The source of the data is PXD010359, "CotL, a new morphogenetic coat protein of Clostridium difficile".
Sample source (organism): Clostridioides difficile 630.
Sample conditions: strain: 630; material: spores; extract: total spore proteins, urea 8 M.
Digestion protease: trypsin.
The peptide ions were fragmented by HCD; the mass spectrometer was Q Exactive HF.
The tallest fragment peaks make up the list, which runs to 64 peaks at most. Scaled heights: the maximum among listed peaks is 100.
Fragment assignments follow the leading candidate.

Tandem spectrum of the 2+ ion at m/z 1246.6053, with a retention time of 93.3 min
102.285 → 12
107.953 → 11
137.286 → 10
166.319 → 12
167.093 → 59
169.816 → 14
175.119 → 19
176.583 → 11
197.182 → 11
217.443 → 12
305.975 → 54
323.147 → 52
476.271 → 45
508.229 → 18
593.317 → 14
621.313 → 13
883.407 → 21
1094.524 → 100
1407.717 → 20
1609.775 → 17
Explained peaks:
- 167.093: a1
- 175.119: y1
- 323.147: b2
- 476.271: y4
- 508.229: b4
- 593.317: a5
- 621.313: b5
- 883.407: b7
- 1094.524: y10
- 1407.717: y13
- 1609.775: y15
Top candidate: (cam)-HQANLFDSDLSLPGYSVDAMVR
Estimated probability: 25%
Other candidates: H(cam)QANLFDSDLSLPGYSVDAMVR - 15%
Too few site-determining ions to place the modification firmly.
Neutral mass: 2491.196 Da